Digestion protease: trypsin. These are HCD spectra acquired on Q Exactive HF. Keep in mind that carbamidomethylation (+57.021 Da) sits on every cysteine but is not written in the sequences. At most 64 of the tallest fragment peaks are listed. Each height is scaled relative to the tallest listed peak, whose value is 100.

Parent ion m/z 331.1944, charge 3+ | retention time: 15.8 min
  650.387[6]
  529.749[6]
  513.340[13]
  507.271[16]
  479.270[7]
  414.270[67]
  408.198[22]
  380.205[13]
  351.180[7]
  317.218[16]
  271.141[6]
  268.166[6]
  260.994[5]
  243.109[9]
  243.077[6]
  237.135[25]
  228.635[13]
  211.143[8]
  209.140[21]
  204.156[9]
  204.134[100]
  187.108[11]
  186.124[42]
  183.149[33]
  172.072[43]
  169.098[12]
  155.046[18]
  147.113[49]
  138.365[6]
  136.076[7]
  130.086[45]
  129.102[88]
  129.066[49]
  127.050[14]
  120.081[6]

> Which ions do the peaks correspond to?
b2: 129.066
y1-H2O: 129.102
y1-NH3: 130.086
y1: 147.113
int GN: 172.072
int PI-CO: 183.149
y2-H2O: 186.124
y2-NH3: 187.108
y2: 204.134
int VH-CO: 209.140
int PI: 211.143
int VH: 237.135
b3: 243.109
int PIG: 268.166
int GNV: 271.141
y3: 317.218
int NVH: 351.180
int GNVH: 408.198
y4: 414.270
y5: 513.340

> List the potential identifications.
{"AGNVHVPIGK": 0.99}

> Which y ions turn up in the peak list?
y1, y2, y3, y4 and y5.